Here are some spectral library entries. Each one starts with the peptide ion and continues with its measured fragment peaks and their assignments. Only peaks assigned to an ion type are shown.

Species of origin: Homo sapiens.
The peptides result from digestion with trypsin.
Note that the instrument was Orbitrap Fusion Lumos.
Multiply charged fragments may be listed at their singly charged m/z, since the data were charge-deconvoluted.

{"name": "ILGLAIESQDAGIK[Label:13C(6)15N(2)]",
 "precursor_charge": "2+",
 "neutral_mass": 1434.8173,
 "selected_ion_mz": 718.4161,
 "peak_list": [[143.118,5.7,"int(LG-CO)"],[155.127,5.2,"y1"],[157.134,3.3,"int(LA-CO)"],[171.113,6.2,"int(LG)"],[185.128,4.7,"int(LA)"],[199.181,31.0,"a2"],[227.176,18.7,"b2"],[242.150,10.3,"int(GLA)"],[284.197,45.6,"b3"],[298.212,2.4,"int(LAI)"],[325.233,4.2,"y3"],[355.234,22.4,"int(LGLA)"],[369.287,15.4,"a4"],[396.270,5.9,"y4"],[397.281,6.2,"b4"],[440.324,11.1,"a5"],[468.319,15.5,"b5"],[511.296,4.9,"y5"],[581.400,2.0,"b6"],[639.355,2.6,"y6"],[726.388,30.4,"y7"],[837.420,5.8,"y8-H2O"],[855.430,60.7,"y8"],[968.515,66.0,"y9"],[1039.552,100.0,"y10"],[1152.634,10.5,"y11"],[1209.657,75.6,"y12"],[1322.730,6.2,"y13"]]}
Estimated probability: 0.99

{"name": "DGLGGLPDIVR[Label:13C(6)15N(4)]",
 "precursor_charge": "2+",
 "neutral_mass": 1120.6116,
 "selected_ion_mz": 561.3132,
 "peak_list": [[143.118,3.0,"int(GL-CO)"],[171.113,2.3,"int(GL)"],[185.127,11.0,"y1"],[228.135,2.8,"int(GLG)"],[258.144,2.9,"a3"],[286.140,9.6,"b3"],[397.279,7.7,"y3"],[609.361,68.8,"y5"],[779.466,23.4,"y7"],[836.488,100.0,"y8"]]}
Estimated probability: 0.99